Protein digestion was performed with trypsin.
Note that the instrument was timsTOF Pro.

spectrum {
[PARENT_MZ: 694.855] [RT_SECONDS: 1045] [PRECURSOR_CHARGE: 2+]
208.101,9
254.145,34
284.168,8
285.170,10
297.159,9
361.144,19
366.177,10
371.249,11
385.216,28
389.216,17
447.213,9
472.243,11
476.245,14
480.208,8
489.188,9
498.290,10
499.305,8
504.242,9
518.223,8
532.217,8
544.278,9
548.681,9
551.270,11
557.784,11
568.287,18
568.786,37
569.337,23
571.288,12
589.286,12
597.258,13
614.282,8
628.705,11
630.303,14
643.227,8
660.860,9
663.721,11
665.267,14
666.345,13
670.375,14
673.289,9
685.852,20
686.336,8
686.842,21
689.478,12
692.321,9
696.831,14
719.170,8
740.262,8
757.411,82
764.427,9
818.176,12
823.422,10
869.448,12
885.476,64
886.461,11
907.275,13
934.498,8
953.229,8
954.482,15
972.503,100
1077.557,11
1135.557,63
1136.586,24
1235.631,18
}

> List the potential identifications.
GPVYSQSTALTHK (99%)

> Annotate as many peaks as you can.
- 284.168: y2
- 385.216: y3
- 569.337: y5
- 670.375: y6
- 757.411: y7
- 885.476: y8
- 972.503: y9
- 1135.557: y10
- 568.287: y10^2
- 666.345: y12^2
- 254.145: b3
- 504.242: b5
- 954.482: y9-18
- 614.282: b6-18
- 476.245: a5
- 685.852: precursor-18^2
- 686.336: precursor-17^2